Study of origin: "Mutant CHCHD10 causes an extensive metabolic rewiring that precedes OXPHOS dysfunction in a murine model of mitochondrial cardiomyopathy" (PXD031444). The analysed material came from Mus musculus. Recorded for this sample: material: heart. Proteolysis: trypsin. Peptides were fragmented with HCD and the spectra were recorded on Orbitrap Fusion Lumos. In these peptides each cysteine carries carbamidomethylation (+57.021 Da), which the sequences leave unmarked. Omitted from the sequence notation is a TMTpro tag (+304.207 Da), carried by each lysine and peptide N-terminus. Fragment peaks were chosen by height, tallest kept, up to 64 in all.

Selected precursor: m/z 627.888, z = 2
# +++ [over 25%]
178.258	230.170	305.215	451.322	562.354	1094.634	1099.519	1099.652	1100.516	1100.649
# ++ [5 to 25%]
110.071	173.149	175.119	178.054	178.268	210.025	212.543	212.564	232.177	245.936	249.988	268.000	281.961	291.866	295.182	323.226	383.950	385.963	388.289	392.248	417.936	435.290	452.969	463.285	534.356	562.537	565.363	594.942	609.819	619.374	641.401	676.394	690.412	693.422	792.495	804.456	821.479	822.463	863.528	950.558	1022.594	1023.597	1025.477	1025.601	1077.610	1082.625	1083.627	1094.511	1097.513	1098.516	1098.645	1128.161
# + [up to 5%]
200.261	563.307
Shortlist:
- GTVQGGK - 80%
Measured neutral mass: 1253.761 Da
Peak assignments: 451.322 (y(1) +K); 565.363 (y(3) +GG); 693.422 (y(4) +Q); 792.495 (y(5) +V); 463.285 (b(2) +GT); 562.354 (b(3) +V); 690.412 (b(4) +Q); 804.456 (b(6) +GG); 676.394 (y(4)-NH3); 435.290 (a(2)); 534.356 (a(3)); 619.374 (prec-NH3²⁺); 305.215 (intact tag)